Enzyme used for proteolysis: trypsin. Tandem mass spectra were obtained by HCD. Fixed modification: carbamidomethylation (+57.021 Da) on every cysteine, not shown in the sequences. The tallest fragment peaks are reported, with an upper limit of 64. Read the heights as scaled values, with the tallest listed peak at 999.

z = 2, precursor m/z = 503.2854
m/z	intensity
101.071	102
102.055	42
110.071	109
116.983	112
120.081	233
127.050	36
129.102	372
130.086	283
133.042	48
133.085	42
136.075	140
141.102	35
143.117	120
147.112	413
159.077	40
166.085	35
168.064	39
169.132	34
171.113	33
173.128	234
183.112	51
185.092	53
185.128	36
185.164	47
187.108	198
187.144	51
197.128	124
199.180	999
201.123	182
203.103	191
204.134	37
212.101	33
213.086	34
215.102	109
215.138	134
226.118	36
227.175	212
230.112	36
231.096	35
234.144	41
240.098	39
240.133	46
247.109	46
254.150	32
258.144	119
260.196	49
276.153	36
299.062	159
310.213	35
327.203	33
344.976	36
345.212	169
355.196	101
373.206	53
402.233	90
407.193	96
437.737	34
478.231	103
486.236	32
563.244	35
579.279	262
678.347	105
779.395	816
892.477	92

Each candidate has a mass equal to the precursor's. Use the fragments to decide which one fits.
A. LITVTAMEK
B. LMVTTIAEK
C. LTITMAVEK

Option: A; peptide: LITVTAMEK. Matched b and y ions by option: 9 for A, 3 for B and 5 for C.

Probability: 0.99
Labelled peaks: 102.06 [immonium E], 129.10 [y1-H2O], 130.09 [y1-NH3], 147.11 [y1], 173.13 [int TV-CO], 183.11 [int TV-H2O], 187.14 [int IT-CO], 197.13 [int IT-H2O], 199.18 [a2], 201.12 [int TV], 215.14 [int IT], 227.18 [b2], 258.14 [y2-H2O], 276.15 [y2], 310.21 [b3-H2O], 373.21 [int TVTA], 407.19 [y3], 437.74 [y8-H2O++], 478.23 [y4], 579.28 [y5], 678.35 [y6], 779.40 [y7], 892.48 [y8]